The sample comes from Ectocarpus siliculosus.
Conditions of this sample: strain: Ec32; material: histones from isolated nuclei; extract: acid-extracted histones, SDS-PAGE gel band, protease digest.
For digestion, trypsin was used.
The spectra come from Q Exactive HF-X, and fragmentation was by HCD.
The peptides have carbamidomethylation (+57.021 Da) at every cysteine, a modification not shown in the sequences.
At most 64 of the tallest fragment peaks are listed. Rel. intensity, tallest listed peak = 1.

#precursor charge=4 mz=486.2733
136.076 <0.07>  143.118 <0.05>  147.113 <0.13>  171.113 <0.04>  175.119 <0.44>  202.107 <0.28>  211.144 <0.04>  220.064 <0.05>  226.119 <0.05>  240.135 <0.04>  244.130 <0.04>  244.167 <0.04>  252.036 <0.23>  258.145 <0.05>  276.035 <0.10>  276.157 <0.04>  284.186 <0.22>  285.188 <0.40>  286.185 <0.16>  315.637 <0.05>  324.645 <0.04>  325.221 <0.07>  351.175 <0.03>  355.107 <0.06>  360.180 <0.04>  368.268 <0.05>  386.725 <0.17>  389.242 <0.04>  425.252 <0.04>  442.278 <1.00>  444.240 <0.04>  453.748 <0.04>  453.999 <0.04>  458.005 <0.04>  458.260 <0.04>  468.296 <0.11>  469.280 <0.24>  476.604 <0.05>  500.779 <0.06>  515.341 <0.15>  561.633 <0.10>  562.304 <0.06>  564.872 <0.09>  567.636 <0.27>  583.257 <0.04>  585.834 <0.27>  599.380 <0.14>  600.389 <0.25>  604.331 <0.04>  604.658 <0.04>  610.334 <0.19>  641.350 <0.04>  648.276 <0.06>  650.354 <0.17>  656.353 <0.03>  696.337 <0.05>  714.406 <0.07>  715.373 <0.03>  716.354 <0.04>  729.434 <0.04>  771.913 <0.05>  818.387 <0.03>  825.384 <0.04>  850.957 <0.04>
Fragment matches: 175.119: y1 +R, 386.725: y6++, 444.240: y7++ +D, 500.779: y8++ +L, 585.834: y10++ +GL, 650.354: y11++ +E, 714.406: y12++ +K, 476.604: y12+++, 771.913: y13++ +D, 850.957: y15++ +GT, 567.636: y15+++, 610.334: y16+++ +K, 458.005: y16++++, 258.145: b5++, 656.353: y5-NH3, 641.350: y11-H2O++, 458.260: y16++++ isotope
Peptide: IKGTDKEGLLDVNRIDR (99%)
Mods: none
Monoisotopic mass: 1941.0643 Da
Backbone bonds with an ion: 10 of 16
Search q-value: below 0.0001
Protein's organism: Ectocarpus siliculosus